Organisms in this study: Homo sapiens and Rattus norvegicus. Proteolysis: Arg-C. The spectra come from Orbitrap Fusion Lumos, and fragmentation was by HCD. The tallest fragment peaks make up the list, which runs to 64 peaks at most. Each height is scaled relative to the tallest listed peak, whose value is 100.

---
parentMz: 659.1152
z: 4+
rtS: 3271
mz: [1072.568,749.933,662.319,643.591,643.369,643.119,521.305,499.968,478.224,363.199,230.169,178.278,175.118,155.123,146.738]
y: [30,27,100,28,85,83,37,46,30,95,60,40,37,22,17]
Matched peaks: {"175.118": "y1", "230.169": "whole tag", "363.199": "y3", "478.224": "y4", "521.305": "b10 3+", "643.119": "parent-CH4SO 4+", "643.369": "parent-CH4SO 4+ isotope", "662.319": "y6", "1072.568": "y10"}
Putative peptide: [TMT6plex]-SGM[Oxidation]K[TMT6plex]IGRIEDVTPIPSDSTR (prob. 0.90)
Modifications: a TMT 6/10/11-plex tag on the N-terminus, oxidation on M3 and a TMT 6/10/11-plex tag on K4
Formula: C106[13C]8H195N29[15N]2O37S
Monoisotopic mass: 2632.4260 Da
Error: +2.2 ppm
Explained intensity: 76%
Bonds covered: 5 of 19
Observed mass: 2632.432 Da
Order taken from the database: S1-D10, V11-I14, P15-S16, S18-T19